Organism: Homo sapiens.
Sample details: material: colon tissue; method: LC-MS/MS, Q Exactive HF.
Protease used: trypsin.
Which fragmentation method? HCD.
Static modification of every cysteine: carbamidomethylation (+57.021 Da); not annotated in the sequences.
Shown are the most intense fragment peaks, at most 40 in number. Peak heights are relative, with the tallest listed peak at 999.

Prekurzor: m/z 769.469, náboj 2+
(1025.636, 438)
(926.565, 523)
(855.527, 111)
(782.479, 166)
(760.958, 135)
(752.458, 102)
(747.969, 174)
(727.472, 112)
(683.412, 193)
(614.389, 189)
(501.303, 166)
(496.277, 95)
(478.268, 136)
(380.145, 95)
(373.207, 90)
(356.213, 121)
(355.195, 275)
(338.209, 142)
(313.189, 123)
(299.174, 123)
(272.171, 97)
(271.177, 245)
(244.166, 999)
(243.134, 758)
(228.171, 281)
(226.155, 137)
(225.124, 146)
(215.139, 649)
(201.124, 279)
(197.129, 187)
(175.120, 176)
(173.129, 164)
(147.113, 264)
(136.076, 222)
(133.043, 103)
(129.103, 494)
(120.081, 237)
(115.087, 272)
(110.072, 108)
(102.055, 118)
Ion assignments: 102.06 = a1; 129.10 = y1-18; 147.11 = y1; 215.14 = a2; 225.12 = b2-18; 226.16 = y2-18; 243.13 = b2; 244.17 = y2; 271.18 = internal LR[+0.9840]; 299.17 = internal VAQ; 313.19 = internal AQI; 338.21 = b3-18; 355.20 = y3-18; 356.21 = b3; 373.21 = y3; 496.28 = b4-17; 501.30 = y4; 614.39 = y5; 683.41 = b6; 727.47 = y6; 760.96 = precursor-17^2; 855.53 = y7; 926.57 = y8; 1025.64 = y9
Proposed peptide: ELLR[+0.9840]VAQILKEPK
Probability: 0.99
Mods: citrullination on R4
Molecular formula: C70H124N18O20
Monoisotopic mass: 1536.9239 Da
Bonds covered: 11 of 12
Neutral mass: 1536.923 Da